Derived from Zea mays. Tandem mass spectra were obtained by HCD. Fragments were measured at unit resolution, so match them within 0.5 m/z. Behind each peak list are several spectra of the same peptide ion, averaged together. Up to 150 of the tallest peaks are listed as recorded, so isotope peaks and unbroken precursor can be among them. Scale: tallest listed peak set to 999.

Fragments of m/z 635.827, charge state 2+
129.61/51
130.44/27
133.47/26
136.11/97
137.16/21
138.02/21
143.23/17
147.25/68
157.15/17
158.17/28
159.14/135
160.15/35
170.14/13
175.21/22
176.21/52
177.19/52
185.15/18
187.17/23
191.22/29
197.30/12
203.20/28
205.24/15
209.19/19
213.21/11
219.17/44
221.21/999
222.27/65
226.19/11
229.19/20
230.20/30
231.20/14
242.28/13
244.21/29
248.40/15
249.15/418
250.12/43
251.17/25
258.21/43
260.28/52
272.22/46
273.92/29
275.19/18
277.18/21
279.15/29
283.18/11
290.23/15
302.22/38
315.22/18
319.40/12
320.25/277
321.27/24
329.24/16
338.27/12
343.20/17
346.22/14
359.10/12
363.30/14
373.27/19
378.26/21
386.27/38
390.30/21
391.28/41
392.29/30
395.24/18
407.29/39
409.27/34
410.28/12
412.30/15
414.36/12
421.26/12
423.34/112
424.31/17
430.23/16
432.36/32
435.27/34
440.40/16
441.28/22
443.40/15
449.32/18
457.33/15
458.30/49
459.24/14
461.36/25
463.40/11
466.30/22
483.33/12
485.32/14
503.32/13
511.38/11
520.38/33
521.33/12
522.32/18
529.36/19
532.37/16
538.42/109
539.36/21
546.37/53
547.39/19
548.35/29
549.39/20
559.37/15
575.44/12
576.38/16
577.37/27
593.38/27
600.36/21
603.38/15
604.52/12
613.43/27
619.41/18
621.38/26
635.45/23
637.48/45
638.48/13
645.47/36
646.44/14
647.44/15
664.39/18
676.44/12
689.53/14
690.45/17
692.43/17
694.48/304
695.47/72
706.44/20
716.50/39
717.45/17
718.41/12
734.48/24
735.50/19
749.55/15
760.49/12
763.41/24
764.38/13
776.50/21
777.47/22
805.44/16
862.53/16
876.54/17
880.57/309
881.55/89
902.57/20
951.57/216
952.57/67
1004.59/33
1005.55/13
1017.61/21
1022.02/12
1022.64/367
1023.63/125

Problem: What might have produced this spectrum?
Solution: TFAAWGVDYLK, probability 99%

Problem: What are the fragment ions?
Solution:
  136.11 imm Y
  147.25 y1
  159.14 imm W
  221.21 a2
  249.15 b2
  260.28 y2
  302.22 b3-18
  320.25 b3
  391.28 b4
  423.34 y3
  424.31 y3 iso1
  520.38 y4-18
  538.42 y4
  539.36 y4 iso1
  577.37 b5
  694.48 y6
  695.47 y6 iso1
  880.57 y7
  881.55 y7 iso1
  951.57 y8
  952.57 y8 iso1
  1004.59 y9-18
  1022.64 y9
  1023.63 y9 iso1

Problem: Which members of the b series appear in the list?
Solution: b2, b3, b4 and b5.

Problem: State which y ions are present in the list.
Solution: y1, y2, y3, y4, y6, y7, y8 and y9.

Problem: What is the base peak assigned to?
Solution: The signal at m/z 221.21 is annotated a2: the first 2 residues (TF), charge 1+, minus CO.